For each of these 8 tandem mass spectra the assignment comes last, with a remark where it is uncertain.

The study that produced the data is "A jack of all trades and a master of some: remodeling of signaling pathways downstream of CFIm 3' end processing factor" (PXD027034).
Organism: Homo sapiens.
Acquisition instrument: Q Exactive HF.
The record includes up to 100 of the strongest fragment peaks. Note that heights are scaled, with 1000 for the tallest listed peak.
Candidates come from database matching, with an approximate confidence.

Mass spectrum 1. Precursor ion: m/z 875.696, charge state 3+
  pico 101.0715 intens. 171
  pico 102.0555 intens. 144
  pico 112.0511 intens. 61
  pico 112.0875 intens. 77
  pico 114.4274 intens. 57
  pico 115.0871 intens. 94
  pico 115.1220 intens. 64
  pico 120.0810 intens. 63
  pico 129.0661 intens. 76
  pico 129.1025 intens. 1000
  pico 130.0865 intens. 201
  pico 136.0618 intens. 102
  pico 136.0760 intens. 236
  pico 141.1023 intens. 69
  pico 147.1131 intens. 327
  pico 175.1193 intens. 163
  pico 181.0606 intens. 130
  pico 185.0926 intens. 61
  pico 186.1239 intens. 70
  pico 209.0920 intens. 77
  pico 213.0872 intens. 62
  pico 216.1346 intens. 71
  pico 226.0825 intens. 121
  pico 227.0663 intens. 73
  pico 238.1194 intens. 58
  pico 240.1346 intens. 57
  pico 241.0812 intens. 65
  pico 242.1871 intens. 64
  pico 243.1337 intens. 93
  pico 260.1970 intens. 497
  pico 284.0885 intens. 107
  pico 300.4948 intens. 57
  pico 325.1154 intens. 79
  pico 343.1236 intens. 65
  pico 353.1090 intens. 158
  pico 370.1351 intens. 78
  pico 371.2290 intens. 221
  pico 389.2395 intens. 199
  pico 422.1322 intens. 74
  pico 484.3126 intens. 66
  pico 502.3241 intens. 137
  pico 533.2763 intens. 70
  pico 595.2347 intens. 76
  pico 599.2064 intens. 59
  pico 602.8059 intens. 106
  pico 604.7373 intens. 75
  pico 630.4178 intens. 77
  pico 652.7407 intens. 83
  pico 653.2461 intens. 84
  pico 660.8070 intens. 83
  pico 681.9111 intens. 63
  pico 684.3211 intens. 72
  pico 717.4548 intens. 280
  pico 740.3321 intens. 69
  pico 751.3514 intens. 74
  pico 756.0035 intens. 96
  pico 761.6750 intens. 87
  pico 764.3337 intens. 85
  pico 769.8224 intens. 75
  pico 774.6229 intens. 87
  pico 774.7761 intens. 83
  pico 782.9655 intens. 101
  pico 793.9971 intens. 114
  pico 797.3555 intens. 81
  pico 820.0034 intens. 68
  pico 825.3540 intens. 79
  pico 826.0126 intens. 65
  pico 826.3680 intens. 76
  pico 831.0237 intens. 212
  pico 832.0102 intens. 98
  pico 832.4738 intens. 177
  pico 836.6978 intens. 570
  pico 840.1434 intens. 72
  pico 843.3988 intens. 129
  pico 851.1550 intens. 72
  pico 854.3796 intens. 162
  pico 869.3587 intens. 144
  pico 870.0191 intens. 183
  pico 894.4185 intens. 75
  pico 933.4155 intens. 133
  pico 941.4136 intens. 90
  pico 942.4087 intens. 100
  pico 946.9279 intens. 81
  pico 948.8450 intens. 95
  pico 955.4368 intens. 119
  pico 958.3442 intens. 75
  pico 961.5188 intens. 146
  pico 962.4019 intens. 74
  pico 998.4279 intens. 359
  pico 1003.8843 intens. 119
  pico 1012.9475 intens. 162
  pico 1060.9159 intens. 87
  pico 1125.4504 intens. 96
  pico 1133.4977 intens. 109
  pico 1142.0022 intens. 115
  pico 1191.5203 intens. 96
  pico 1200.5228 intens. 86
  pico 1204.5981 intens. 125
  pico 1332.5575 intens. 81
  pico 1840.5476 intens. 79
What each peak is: none made
Suggested sequence: unknown

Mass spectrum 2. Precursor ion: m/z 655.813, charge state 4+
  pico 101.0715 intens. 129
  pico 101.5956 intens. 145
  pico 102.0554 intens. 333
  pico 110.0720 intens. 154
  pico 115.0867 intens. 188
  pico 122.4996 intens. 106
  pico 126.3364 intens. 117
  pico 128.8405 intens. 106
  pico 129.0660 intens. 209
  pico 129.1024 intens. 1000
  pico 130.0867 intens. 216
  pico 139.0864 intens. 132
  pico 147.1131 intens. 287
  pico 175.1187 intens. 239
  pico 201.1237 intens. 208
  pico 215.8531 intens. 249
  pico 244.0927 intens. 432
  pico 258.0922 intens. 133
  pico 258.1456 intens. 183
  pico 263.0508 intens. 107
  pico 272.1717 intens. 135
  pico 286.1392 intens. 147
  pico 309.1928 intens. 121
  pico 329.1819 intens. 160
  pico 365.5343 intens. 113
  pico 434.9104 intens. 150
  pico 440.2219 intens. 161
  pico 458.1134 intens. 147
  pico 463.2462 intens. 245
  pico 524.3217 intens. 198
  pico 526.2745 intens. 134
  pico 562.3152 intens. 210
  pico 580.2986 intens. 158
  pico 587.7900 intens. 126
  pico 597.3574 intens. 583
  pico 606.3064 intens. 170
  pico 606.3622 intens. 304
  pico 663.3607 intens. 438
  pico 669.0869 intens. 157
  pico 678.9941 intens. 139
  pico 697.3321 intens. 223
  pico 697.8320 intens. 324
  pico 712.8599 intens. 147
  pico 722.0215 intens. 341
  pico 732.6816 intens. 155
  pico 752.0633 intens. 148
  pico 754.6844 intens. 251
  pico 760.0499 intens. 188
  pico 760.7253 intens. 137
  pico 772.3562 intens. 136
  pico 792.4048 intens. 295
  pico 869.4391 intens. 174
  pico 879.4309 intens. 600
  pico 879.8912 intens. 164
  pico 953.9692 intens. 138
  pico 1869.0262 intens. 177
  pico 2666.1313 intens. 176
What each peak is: none made
Suggested sequence: unassigned

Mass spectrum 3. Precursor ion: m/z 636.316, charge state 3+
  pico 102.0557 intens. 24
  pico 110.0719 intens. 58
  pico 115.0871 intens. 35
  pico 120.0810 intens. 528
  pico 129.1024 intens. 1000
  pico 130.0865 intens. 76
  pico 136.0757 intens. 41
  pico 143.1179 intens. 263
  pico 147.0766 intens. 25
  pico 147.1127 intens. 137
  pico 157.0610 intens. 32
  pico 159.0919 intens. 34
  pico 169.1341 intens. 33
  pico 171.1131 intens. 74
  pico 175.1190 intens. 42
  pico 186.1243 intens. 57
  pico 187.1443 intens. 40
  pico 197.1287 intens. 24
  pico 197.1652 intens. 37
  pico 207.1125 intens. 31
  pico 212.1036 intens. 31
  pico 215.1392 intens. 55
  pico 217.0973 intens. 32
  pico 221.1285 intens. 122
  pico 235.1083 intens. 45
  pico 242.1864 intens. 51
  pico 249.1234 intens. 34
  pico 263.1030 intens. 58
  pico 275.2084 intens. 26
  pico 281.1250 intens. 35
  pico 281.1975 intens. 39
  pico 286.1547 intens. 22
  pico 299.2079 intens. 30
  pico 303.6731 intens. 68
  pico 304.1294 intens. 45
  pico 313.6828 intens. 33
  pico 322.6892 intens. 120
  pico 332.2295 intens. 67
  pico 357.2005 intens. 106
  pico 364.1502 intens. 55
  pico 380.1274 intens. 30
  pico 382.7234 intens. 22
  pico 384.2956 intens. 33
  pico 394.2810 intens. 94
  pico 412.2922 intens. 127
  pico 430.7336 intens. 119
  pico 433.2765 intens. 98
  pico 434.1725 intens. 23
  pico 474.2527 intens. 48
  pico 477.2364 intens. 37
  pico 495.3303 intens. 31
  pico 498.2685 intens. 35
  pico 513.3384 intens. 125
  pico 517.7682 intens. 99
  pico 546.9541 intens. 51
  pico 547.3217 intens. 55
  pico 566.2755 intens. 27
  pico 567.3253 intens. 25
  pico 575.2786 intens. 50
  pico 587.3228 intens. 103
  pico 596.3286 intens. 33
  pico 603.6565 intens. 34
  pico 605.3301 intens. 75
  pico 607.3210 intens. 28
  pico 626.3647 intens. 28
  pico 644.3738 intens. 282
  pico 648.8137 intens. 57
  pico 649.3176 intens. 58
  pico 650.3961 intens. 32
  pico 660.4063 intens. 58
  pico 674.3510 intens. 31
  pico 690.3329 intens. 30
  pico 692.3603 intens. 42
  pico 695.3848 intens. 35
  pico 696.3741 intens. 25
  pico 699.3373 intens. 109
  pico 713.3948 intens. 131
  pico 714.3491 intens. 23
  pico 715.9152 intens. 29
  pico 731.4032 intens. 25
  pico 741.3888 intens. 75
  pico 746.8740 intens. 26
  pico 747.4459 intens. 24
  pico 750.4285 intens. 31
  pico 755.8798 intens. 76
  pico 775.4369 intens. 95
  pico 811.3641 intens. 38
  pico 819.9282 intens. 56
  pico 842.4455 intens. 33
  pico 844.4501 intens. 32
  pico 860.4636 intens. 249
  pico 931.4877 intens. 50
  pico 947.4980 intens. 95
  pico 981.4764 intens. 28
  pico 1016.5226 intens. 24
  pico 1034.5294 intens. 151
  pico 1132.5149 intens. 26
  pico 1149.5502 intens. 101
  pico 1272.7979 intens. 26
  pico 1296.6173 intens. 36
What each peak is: y1 +K (147.11) | y2 +K (275.21) | y3 +G (332.23) | y4 +T (433.28) | y5 +N (547.32) | y6 +P (644.37) | y6++ (322.69) | y7 +S[Phospho] (811.36) | y10 +SSF (1132.51) | b2 +GL (171.11) | b3 +K (299.21) | b4 +L (412.29) | b5 +T (513.34) | b6 +F (660.41) | b7 +D (775.44) | y1-H2O (129.10) | y1-NH3 (130.09) | y6-H2O (626.36) | y6-H2O++ (313.68) | y7-H3PO4 (713.39) | y7-H3PO4++ (357.20) | y8-H3PO4 (860.46) | y8-H3PO4++ (430.73) | y9-H3PO4 (947.50) | y9-H3PO4++ (474.25) | y10-H3PO4 (1034.53) | y10-H3PO4++ (517.77) | y11-H3PO4 (1149.55) | y11-H3PO4++ (575.28) | y12-H3PO4 (1296.62) | y12-H3PO4++ (648.81) | y13-H3PO4++ (699.34) | y14-H3PO4++ (755.88) | y15-H3PO4++ (819.93) | b3-H2O (281.20) | b4-H2O (394.28) | b5-H2O (495.33) | b8-H2O (844.45) | b9-H2O (931.49) | a2 (143.12) | a4 (384.30) | a7 (747.45) | p-H3PO4+++ (603.66) | internal GK (186.12) | internal LT-CO (187.14) | internal LT-H2O (197.13) | internal SF-CO (207.11) | internal PN (212.10) | internal LT (215.14) | internal SF-H2O (217.10) | internal TF-CO (221.13) | internal SF (235.11) | internal LK (242.19) | internal TF (249.12) | internal FD (263.10) | internal TFD (364.15) | internal LTFD (477.24) | internal PNTGK (498.27) | Imm-F (120.08) | y12-H3PO4++ isotope (649.32)
Suggested sequence: GLKLTFDSSFS[Phospho]PNTGKK
Conf.: 99%

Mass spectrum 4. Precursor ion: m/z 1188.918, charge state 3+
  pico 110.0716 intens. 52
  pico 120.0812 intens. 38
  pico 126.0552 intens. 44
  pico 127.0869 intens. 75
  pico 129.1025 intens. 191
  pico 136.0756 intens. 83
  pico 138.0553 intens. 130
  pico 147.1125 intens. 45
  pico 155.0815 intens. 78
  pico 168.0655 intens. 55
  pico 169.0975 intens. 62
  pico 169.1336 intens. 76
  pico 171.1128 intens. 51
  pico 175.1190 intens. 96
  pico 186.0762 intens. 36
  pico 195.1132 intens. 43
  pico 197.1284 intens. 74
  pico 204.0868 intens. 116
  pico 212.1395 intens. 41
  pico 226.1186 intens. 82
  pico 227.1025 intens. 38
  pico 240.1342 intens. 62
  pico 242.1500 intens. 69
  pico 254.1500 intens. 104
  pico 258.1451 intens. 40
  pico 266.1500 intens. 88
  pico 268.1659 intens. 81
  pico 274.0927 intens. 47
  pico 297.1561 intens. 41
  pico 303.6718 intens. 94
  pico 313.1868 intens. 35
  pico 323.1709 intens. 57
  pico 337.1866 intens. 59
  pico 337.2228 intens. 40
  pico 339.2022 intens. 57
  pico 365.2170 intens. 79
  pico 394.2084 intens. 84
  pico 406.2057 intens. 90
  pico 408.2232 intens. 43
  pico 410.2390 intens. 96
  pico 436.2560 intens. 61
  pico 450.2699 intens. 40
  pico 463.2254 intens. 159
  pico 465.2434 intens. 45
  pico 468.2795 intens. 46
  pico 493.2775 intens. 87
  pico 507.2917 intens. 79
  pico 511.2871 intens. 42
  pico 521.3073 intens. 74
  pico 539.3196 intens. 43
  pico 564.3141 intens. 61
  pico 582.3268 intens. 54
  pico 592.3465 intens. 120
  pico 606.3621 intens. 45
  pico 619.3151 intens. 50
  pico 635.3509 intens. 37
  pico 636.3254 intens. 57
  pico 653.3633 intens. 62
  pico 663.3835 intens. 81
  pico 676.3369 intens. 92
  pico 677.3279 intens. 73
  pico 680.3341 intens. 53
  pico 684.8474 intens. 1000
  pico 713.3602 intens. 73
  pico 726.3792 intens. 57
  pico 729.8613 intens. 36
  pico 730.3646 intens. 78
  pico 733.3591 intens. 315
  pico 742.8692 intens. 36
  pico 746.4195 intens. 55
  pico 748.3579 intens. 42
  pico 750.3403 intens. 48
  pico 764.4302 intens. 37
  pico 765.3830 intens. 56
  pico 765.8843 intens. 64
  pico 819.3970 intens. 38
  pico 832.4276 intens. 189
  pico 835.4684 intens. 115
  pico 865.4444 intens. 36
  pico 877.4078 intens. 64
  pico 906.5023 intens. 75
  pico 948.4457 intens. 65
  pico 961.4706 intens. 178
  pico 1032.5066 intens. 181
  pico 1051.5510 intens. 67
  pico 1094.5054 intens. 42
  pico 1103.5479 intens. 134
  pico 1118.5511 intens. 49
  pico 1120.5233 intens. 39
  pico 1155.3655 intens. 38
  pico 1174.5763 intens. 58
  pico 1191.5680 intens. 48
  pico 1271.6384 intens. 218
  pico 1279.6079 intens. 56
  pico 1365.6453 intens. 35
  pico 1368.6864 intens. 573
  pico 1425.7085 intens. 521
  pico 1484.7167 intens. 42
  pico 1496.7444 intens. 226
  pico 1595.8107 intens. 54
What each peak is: y1 +R (175.12) | y4 +GSS (406.21) | y5 +G (463.23) | y7 +GV (619.32) | y8 +G (676.34) | y9 +G (733.36) | y10 +V (832.43) | y11 +E (961.47) | y12 +A (1032.51) | y13 +A (1103.55) | y14 +A (1174.58) | y15 +P (1271.64) | y15++ (636.33) | y16 +P (1368.69) | y16++ (684.85) | y17 +G (1425.71) | y17++ (713.36) | y18 +A (1496.74) | y19 +V (1595.81) | y25++ (1051.55) | b5 (468.28) | b6 +A (539.32) | b2-H2O (155.08) | b3-H2O (254.15) | b5-H2O (450.27) | b6-H2O (521.31) | b7-H2O (592.35) | b8-H2O (663.38) | b9-H2O (764.43) | b10-H2O (835.47) | b11-H2O (906.50) | internal PA (169.10) | internal VP-CO (169.13) | internal VA (171.11) | internal PP (195.11) | internal VP (197.13) | internal AGP (226.12) | internal PAA (240.13) | internal VAA (242.15) | internal PPA (266.15) | internal PVA (268.17) | internal VAAA (313.19) | internal AGPP (323.17) | internal PPAA (337.19) | internal PVAA (339.20) | internal PPAV (365.22) | internal PPAAA (408.22) | internal PVAAA (410.24) | internal PPAVA (436.26) | internal PPAVAA (507.29) | internal PVAAAT (511.29)
Suggested sequence: ATVPVAAATAAEGEGS[Phospho]PPAVAAVAGPPAAAEVGGGVGGSSR
Conf.: 50%
Other contenders: ATVPVAAAT[Phospho]AAEGEGSPPAVAAVAGPPAAAEVGGGVGGSSR [35%]

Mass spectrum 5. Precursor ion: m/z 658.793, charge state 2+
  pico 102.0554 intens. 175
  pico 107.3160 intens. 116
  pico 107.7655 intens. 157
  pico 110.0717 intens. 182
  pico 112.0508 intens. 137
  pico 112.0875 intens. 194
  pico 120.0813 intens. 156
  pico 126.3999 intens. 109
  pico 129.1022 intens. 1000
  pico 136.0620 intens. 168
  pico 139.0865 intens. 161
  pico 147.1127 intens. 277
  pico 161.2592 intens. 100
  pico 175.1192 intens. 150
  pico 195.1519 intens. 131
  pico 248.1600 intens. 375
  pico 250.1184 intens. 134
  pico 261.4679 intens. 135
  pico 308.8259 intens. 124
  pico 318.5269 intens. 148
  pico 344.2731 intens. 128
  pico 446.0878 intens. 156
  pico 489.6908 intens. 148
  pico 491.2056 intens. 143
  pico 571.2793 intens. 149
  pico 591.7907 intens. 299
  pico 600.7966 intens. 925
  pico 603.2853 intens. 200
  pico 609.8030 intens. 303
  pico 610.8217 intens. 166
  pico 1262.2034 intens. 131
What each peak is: none made
Suggested sequence: no confident match

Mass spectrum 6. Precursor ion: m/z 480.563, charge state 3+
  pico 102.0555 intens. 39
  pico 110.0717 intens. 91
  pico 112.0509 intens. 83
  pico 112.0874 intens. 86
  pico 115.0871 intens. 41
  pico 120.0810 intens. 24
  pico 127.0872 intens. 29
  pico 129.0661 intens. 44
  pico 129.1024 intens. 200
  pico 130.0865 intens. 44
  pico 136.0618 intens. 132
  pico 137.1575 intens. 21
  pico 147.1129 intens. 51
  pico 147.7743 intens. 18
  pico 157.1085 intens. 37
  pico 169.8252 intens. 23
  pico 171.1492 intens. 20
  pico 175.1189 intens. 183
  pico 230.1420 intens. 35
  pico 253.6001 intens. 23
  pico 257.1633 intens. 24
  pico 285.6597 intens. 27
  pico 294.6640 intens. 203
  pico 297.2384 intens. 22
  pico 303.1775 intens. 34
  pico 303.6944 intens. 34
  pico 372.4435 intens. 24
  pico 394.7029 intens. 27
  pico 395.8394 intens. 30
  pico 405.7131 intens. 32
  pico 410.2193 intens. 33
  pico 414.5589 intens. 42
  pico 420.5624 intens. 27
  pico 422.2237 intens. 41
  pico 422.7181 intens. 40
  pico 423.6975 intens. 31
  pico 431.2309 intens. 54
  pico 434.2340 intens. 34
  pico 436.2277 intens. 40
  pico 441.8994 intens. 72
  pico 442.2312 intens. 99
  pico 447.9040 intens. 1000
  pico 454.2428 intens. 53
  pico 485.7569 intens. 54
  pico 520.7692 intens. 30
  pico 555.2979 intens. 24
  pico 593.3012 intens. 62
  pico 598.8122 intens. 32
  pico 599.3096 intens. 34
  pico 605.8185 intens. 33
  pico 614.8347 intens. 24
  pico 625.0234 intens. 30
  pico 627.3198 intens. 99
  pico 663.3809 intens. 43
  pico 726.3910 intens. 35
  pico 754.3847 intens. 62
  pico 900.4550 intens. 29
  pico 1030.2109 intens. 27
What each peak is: none made
Suggested sequence: unidentified

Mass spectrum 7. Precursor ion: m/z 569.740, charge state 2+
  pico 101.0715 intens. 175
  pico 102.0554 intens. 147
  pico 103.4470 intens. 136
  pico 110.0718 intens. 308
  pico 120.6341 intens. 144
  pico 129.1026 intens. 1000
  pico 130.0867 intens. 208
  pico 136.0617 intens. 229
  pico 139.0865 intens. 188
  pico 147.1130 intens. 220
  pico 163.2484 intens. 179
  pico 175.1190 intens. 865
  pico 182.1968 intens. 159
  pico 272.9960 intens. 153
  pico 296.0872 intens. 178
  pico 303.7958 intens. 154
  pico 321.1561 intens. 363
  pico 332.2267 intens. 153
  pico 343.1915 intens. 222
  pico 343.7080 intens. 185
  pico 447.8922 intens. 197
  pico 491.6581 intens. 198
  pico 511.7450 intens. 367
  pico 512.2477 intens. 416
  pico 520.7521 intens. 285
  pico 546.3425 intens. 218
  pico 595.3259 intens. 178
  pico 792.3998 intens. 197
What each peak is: none made
Suggested sequence: unassigned

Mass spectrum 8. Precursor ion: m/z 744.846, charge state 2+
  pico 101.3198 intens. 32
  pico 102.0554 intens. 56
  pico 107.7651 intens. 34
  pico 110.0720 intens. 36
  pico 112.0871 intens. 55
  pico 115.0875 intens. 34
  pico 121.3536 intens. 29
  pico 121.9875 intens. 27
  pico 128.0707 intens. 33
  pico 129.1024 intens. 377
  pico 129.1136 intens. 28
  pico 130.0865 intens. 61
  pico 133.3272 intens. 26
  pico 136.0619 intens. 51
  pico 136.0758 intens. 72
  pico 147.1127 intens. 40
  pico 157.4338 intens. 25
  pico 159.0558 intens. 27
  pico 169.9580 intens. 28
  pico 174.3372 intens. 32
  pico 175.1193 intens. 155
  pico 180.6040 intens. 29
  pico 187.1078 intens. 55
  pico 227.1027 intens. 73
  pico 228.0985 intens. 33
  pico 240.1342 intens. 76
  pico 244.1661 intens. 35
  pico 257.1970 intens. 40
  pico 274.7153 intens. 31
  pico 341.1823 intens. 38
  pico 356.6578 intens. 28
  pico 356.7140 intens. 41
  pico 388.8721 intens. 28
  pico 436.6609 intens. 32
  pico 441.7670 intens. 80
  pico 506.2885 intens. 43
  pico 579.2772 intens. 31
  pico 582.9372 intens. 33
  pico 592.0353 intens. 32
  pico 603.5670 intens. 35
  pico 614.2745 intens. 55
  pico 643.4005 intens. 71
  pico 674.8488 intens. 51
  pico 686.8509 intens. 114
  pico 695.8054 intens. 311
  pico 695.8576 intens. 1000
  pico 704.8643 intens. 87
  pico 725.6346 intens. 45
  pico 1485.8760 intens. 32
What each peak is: none made
Suggested sequence: unknown